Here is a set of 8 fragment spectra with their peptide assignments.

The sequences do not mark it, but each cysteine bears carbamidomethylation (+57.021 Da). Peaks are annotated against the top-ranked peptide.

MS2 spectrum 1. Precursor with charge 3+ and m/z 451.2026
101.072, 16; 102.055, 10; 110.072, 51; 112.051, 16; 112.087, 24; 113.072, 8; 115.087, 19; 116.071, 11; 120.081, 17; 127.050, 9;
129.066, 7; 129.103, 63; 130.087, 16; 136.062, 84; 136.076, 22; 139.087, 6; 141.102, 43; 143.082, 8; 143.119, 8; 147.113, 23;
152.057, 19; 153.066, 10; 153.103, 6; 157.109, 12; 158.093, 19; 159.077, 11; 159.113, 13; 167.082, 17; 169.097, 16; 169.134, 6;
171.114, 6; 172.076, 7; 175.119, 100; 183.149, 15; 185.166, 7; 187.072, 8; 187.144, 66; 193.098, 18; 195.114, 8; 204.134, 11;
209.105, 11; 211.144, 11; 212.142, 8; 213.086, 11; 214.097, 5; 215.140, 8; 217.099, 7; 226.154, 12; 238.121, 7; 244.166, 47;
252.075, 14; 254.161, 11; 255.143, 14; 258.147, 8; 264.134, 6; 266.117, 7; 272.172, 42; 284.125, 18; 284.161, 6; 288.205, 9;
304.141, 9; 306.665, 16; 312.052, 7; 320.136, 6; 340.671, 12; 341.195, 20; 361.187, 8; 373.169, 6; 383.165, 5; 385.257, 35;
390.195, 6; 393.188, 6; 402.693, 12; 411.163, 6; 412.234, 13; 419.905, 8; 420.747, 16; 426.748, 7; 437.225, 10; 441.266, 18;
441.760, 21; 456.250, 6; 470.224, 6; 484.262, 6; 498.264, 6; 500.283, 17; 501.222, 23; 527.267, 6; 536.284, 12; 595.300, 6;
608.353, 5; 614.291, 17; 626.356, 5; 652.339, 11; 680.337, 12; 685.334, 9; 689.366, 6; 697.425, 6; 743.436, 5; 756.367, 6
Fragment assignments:
| m/z | ion |
|---|---|
| 147.11 | y1+ |
| 204.13 | y2+ |
| 341.20 | y3+ |
| 412.23 | y4+ |
| 527.27 | y5+ |
| 264.13 | y5++ |
| 614.29 | y6+ |
| 685.33 | y7+ |
| 756.37 | y8+ |
| 215.14 | b2+ |
| 129.10 | y1-H2O+ |
| 130.09 | y1-NH3+ |
| 284.16 | b3-H3PO4+ |
| 498.26 | b5-H3PO4+ |
| 187.14 | a2+ |
| 110.07 | Imm-H |
Top candidate: TLS(+79.97)VDAASDAHGK
Est. probability: 95%
Other candidates: none close

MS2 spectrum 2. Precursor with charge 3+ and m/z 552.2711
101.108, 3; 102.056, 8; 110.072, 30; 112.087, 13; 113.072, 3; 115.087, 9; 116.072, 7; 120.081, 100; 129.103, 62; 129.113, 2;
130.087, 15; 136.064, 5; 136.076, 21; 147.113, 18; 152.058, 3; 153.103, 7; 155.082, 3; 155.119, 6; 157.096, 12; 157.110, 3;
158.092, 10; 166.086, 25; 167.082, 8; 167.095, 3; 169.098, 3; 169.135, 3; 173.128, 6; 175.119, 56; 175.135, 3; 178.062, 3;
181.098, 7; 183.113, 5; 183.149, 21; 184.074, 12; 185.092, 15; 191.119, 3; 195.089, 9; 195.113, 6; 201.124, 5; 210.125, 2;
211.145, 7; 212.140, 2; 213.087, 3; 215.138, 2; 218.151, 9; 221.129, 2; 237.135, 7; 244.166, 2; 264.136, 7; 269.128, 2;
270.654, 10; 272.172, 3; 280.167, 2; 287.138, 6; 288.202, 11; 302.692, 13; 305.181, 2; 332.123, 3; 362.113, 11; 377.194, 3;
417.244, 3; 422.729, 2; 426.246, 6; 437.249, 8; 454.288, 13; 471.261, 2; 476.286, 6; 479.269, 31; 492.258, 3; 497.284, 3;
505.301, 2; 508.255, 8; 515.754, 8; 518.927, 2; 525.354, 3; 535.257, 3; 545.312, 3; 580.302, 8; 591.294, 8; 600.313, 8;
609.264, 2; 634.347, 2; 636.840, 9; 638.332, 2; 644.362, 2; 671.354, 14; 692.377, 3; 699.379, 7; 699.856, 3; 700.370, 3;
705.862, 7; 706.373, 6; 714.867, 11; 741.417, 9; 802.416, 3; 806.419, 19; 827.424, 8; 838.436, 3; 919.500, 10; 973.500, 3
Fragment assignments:
| m/z | ion |
|---|---|
| 175.12 | y1+ |
| 591.29 | y5+ |
| 422.73 | y7++ |
| 479.27 | y8++ |
| 580.30 | y10++ |
| 636.84 | y11++ |
| 157.11 | y1-H2O+ |
| 158.09 | y1-NH3+ |
| 827.42 | y7-NH3+ |
| 671.35 | y12-H3PO4++ |
| 714.87 | y13-H3PO4++ |
| 101.11 | a1+ |
| 112.09 | Imm-R-NH3 |
| 129.11 | Imm-R |
Top candidate: KSS(+79.97)LSDLPRPSMTR
Est. probability: 90%
Other candidates: KS(+79.97)SLSDLPRPSMTR, 5%
These differ only in where the modification sits.

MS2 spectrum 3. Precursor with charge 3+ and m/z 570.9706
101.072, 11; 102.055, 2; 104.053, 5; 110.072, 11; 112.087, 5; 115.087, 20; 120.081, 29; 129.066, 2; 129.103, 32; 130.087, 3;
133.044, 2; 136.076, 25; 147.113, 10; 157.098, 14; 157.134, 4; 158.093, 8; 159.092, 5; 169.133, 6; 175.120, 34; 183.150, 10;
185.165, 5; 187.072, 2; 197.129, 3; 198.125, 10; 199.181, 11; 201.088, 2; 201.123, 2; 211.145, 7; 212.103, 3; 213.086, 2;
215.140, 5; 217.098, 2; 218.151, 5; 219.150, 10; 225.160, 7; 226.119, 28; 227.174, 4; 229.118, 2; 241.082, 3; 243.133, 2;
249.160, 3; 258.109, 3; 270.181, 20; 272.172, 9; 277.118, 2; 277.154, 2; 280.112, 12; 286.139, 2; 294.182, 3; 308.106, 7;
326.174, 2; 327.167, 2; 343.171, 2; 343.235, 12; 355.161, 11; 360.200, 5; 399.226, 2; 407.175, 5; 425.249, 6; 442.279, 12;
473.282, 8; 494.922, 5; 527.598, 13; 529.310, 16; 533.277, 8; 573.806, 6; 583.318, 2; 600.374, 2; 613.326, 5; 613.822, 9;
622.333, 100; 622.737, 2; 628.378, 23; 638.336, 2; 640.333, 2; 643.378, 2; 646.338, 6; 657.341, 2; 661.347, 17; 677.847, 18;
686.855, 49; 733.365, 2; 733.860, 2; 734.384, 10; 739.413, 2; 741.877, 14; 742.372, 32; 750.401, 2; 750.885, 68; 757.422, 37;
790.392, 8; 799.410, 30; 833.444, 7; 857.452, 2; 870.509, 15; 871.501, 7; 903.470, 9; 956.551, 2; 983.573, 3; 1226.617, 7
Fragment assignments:
| m/z | ion |
|---|---|
| 175.12 | y1+ |
| 360.20 | y3+ |
| 473.28 | y4+ |
| 661.35 | y6+ |
| 790.39 | y7+ |
| 903.47 | y8+ |
| 573.81 | y10++ |
| 622.33 | y11++ |
| 686.86 | y12++ |
| 750.89 | y13++ |
| 799.41 | y14++ |
| 533.28 | y14+++ |
| 211.15 | b2+ |
| 158.09 | y1-NH3+ |
| 343.17 | y3-NH3+ |
| 613.33 | y11-H2O++ |
| 613.82 | y11-NH3++ |
| 677.85 | y12-H2O++ |
| 741.88 | y13-H2O++ |
| 742.37 | y13-NH3++ |
| 183.15 | a2+ |
| 187.07 | int EG |
| 198.13 | int PQ-CO |
| 215.14 | int LE-CO |
| 226.12 | int PQ |
| 243.13 | int LE |
| 258.11 | int QE |
| 355.16 | int PQE |
| 583.32 | int PSRLE |
| 101.07 | Imm-Q |
| 102.06 | Imm-E |
| 104.05 | Imm-M |
| 112.09 | Imm-R-NH3 |
Top candidate: LPQEPSRLEGMLNAR
Est. probability: 99%
Other candidates: none close

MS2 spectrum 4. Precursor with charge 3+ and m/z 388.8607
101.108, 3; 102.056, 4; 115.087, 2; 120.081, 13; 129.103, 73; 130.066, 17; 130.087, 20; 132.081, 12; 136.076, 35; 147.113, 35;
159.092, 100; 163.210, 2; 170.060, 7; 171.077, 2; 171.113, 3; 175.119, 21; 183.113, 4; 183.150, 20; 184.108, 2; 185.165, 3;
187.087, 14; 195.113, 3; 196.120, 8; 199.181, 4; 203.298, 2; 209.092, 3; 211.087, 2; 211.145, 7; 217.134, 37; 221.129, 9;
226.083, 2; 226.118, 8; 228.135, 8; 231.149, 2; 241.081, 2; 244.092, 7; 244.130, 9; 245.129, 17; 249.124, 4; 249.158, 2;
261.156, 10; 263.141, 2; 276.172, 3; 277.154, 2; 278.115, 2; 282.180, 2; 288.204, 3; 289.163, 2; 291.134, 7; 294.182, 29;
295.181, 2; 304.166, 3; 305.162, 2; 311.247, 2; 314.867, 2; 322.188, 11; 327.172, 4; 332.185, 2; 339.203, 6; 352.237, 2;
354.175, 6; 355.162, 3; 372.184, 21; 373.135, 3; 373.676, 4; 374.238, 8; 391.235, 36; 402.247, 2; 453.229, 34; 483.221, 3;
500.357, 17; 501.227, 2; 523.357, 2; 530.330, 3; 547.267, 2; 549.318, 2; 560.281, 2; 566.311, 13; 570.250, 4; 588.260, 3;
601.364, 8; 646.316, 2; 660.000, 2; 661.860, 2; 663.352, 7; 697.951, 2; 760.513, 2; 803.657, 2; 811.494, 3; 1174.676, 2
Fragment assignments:
| m/z | ion |
|---|---|
| 147.11 | y1+ |
| 294.18 | y2+ |
| 391.24 | y3+ |
| 196.12 | y3++ |
| 289.16 | y4++ |
| 244.13 | b2+ |
| 372.18 | b3+ |
| 501.23 | b4+ |
| 588.26 | b5+ |
| 129.10 | y1-H2O+ |
| 130.09 | y1-NH3+ |
| 276.17 | y2-H2O+ |
| 277.15 | y2-NH3+ |
| 560.28 | y4-NH3+ |
| 226.12 | b2-H2O+ |
| 354.18 | b3-H2O+ |
| 355.16 | b3-NH3+ |
| 483.22 | b4-H2O+ |
| 570.25 | b5-H2O+ |
| 101.11 | a1+ |
| 373.14 | int DQE |
| 102.06 | Imm-E |
| 120.08 | Imm-F |
| 159.09 | Imm-W |
Top candidate: KDQESWPFK
Est. probability: 99%
Other candidates: none close

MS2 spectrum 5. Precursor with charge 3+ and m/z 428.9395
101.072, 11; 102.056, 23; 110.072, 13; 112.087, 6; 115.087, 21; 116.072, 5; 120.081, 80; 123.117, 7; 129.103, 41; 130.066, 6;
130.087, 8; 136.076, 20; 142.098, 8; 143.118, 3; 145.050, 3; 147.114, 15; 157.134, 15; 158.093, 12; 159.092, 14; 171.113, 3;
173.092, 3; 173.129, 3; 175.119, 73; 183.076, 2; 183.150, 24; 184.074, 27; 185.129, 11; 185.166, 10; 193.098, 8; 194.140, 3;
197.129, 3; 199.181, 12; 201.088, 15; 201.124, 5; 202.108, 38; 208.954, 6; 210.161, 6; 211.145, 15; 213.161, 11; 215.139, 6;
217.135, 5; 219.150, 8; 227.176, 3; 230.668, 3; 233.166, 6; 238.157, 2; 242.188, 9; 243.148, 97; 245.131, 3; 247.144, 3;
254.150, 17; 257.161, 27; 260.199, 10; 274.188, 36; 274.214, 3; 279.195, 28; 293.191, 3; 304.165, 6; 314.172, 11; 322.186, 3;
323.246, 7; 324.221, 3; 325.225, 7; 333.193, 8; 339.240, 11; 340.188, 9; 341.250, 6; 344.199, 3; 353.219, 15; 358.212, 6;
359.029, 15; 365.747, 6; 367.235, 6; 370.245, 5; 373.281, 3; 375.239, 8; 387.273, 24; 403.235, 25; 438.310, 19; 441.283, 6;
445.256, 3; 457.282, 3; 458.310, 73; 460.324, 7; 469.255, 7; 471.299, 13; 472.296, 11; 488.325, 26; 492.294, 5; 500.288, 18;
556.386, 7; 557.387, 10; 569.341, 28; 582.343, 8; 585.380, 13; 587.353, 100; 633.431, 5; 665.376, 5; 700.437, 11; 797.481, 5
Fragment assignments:
| m/z | ion |
|---|---|
| 175.12 | y1+ |
| 274.19 | y2+ |
| 387.27 | y3+ |
| 194.14 | y3++ |
| 458.31 | y4+ |
| 587.35 | y5+ |
| 700.44 | y6+ |
| 242.19 | b2+ |
| 488.33 | b4+ |
| 585.38 | b5+ |
| 293.19 | b5++ |
| 158.09 | y1-NH3+ |
| 257.16 | y2-NH3+ |
| 370.25 | y3-NH3+ |
| 441.28 | y4-NH3+ |
| 569.34 | y5-H2O+ |
| 323.25 | b3-H2O+ |
| 471.30 | b4-NH3+ |
| 557.39 | a5+ |
| 314.17 | int IEA |
| 340.19 | int PIE |
| 344.20 | int VFP |
| 358.21 | int FPI |
| 375.24 | int KVF |
| 457.28 | int VFPI |
| 472.30 | int KVFP |
| 102.06 | Imm-E |
| 112.09 | Imm-R-NH3 |
| 120.08 | Imm-F |
Top candidate: LKVFPIEAIVR
Est. probability: 99%
Other candidates: none close

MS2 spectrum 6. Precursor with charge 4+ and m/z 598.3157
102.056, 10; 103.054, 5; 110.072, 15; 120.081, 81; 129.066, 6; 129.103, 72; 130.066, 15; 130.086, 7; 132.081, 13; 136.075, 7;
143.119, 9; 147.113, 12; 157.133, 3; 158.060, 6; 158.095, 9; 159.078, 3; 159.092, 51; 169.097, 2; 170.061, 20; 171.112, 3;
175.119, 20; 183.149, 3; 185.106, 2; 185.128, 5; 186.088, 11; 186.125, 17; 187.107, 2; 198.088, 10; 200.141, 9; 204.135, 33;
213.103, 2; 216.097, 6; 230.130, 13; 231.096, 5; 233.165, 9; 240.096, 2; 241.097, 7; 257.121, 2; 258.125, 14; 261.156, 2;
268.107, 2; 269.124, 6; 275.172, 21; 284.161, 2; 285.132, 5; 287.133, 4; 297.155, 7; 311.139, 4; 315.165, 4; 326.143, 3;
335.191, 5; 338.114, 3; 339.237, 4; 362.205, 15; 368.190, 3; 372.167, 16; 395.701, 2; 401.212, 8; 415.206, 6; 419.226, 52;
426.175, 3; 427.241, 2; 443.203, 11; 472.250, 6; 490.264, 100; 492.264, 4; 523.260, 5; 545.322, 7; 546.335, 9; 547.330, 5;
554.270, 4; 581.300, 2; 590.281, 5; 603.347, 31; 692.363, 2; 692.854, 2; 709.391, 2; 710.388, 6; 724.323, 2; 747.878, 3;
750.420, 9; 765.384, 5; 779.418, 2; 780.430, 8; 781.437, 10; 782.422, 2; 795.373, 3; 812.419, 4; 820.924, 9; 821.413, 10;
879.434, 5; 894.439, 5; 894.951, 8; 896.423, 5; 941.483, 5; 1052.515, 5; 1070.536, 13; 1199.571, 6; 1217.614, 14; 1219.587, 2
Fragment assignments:
| m/z | ion |
|---|---|
| 147.11 | y1+ |
| 204.14 | y2+ |
| 275.17 | y3+ |
| 362.21 | y4+ |
| 419.23 | y5+ |
| 490.26 | y6+ |
| 603.35 | y7+ |
| 750.42 | y8+ |
| 258.13 | b2+ |
| 372.17 | b3+ |
| 443.20 | b4+ |
| 781.44 | b7+ |
| 820.92 | b14++ |
| 129.10 | y1-H2O+ |
| 130.09 | y1-NH3+ |
| 186.13 | y2-H2O+ |
| 187.11 | y2-NH3+ |
| 401.21 | y5-H2O+ |
| 472.25 | y6-H2O+ |
| 426.18 | b4-NH3+ |
| 554.27 | b5-NH3+ |
| 747.88 | b13-NH3++ |
| 230.13 | a2+ |
| 129.07 | int AG |
| 157.13 | int IA-CO |
| 159.08 | int SA |
| 185.13 | int IA |
| 186.09 | int AN |
| 198.09 | int AGS-H2O |
| 200.14 | int AK |
| 216.10 | int AGS |
| 231.10 | int ET |
| 287.13 | int AGSA |
| 339.24 | int KPL |
| 102.06 | Imm-E |
| 120.08 | Imm-F |
| 159.09 | Imm-W |
Top candidate: WANAKPLKKDETEEFIAGSAGK
Est. probability: 99%
Other candidates: none close

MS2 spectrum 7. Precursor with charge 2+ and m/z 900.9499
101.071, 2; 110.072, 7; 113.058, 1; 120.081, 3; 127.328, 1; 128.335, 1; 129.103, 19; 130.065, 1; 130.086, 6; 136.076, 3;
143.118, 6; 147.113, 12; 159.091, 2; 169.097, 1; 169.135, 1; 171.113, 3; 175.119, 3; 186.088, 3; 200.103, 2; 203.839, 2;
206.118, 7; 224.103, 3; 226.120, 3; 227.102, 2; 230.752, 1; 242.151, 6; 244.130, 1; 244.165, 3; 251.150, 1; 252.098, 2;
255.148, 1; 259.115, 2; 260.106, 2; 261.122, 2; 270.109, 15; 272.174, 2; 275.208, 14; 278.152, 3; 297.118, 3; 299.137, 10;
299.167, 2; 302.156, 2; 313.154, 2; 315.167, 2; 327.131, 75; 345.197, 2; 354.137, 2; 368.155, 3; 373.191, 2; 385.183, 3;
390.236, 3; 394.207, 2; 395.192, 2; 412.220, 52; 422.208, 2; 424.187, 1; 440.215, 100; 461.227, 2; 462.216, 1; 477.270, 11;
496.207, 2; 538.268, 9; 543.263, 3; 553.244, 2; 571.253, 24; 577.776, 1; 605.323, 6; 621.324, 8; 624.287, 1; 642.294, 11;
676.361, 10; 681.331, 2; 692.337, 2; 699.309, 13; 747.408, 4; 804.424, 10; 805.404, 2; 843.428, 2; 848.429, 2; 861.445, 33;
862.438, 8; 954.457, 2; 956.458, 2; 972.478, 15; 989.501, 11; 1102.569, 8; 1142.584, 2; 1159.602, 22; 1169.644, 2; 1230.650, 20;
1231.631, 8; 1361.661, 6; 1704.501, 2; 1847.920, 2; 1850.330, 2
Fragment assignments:
| m/z | ion |
|---|---|
| 147.11 | y1+ |
| 275.21 | y2+ |
| 390.24 | y3+ |
| 477.27 | y4+ |
| 605.32 | y5+ |
| 676.36 | y6+ |
| 747.41 | y7+ |
| 804.42 | y8+ |
| 861.45 | y9+ |
| 989.50 | y10+ |
| 1102.57 | y11+ |
| 1159.60 | y12+ |
| 1230.65 | y13+ |
| 270.11 | b3+ |
| 327.13 | b4+ |
| 440.22 | b5+ |
| 571.25 | b6+ |
| 642.29 | b7+ |
| 699.31 | b8+ |
| 129.10 | y1-H2O+ |
| 130.09 | y1-NH3+ |
| 843.43 | y9-H2O+ |
| 972.48 | y10-NH3+ |
| 1142.58 | y12-NH3+ |
| 252.10 | b3-H2O+ |
| 422.21 | b5-H2O+ |
| 553.24 | b6-H2O+ |
| 624.29 | b7-H2O+ |
| 299.14 | a4+ |
| 412.22 | a5+ |
| 543.26 | a6+ |
| 143.12 | int GL-CO |
| 171.11 | int GL |
| 186.09 | int QG |
| 200.10 | int AQ |
| 242.15 | int LQ |
| 244.13 | int DK |
| 260.11 | int MAG |
| 302.16 | int GLM |
| 373.19 | int AGLM |
| 101.07 | Imm-Q |
Top candidate: (-17.03)-QSAGLMAGLQGGAAQSDKK
Est. probability: 99%
Other candidates: none close

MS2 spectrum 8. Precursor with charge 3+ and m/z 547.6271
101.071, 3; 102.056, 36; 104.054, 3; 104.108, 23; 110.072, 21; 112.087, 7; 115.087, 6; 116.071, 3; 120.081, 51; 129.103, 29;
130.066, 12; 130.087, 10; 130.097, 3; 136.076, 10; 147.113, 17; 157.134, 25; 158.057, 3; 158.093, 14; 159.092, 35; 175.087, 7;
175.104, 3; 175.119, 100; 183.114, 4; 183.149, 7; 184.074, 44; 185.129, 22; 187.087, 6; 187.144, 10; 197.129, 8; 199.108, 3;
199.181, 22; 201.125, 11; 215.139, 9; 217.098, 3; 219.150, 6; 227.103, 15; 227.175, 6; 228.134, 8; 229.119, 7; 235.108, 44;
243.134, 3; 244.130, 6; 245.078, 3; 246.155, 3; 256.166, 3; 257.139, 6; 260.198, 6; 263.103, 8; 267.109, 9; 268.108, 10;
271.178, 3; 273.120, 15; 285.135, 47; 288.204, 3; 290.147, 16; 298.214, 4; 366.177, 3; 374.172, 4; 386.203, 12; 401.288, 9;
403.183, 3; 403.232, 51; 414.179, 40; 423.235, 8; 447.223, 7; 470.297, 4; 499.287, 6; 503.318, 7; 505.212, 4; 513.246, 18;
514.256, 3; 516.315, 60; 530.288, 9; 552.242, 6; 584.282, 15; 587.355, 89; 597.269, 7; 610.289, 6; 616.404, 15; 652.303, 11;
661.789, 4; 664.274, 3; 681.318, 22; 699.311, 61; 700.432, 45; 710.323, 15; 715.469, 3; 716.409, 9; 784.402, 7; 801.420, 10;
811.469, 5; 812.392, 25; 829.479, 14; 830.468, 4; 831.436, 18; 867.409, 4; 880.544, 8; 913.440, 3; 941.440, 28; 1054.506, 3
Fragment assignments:
| m/z | ion |
|---|---|
| 175.12 | y1+ |
| 290.15 | y2+ |
| 403.23 | y3+ |
| 516.32 | y4+ |
| 587.36 | y5+ |
| 700.43 | y6+ |
| 829.48 | y7+ |
| 285.14 | b2+ |
| 414.18 | b3+ |
| 513.25 | b4+ |
| 584.28 | b5+ |
| 699.31 | b6+ |
| 812.39 | b7+ |
| 941.44 | b8+ |
| 1054.51 | b9+ |
| 158.09 | y1-NH3+ |
| 273.12 | y2-NH3+ |
| 386.20 | y3-NH3+ |
| 499.29 | y4-NH3+ |
| 811.47 | y7-H2O+ |
| 257.14 | a2+ |
| 784.40 | a7+ |
| 913.44 | a8+ |
| 157.13 | int LA-CO |
| 185.13 | int LA |
| 199.18 | int LL-CO |
| 201.13 | int EV-CO |
| 215.14 | int IE-CO |
| 227.18 | int LL |
| 229.12 | int EV |
| 243.13 | int IE |
| 267.11 | int HE |
| 298.21 | int LAL |
| 366.18 | int HEV |
| 102.06 | Imm-E |
| 110.07 | Imm-H |
| 112.09 | Imm-R-NH3 |
| 120.08 | Imm-F |
Top candidate: FHEVADIELALLDR
Est. probability: 99%
Other candidates: none close

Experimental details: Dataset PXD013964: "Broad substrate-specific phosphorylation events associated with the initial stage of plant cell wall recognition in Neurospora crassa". The sample was prepared from Neurospora crassa. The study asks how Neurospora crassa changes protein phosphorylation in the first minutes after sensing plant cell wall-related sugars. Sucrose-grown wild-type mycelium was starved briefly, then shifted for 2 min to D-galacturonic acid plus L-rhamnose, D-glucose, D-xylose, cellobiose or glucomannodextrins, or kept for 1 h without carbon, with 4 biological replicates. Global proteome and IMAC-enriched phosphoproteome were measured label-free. Proteins were digested with trypsin. The measurements were made on Q Exactive.